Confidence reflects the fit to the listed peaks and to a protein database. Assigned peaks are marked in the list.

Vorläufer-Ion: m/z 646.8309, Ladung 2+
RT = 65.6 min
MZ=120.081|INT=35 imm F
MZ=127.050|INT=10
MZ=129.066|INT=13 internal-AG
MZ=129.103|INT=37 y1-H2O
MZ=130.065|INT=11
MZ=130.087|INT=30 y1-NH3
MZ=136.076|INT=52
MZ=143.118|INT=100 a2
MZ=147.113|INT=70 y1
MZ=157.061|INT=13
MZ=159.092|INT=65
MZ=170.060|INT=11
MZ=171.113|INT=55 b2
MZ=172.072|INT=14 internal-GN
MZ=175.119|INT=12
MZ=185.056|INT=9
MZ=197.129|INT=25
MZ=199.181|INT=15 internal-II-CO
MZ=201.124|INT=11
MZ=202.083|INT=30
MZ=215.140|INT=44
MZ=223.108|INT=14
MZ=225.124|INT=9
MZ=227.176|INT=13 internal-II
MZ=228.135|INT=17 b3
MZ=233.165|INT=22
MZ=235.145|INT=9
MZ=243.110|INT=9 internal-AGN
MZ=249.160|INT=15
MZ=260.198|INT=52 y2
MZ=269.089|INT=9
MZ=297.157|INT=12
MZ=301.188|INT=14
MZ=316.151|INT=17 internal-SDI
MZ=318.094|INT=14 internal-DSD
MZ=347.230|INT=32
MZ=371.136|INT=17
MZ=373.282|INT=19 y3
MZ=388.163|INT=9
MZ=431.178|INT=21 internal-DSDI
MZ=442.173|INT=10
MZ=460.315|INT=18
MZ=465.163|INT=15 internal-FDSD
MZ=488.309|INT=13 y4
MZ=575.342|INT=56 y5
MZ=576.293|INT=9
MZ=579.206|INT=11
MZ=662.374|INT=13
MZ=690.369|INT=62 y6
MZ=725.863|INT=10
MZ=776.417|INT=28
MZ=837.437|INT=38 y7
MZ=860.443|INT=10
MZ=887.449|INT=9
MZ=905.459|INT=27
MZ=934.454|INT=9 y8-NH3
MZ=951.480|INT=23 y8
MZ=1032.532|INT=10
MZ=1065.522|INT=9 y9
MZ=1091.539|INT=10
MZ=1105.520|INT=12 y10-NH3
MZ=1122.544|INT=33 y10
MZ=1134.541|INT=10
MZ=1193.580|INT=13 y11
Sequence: VAGNNFDSDIIK
Conf.: high
PTMs: none
Bonds covered: 11 of 11

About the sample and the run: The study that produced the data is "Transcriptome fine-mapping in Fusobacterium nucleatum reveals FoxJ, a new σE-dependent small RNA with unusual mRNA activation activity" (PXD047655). The sample analysed here came from Fusobacterium nucleatum subsp. nucleatum ATCC 23726. Sample conditions: strain: ATCC 23726; material: cells; genome: NZ_CP028109.1. Digestion was done with trypsin. Fragmentation by HCD; spectra measured on Orbitrap Fusion.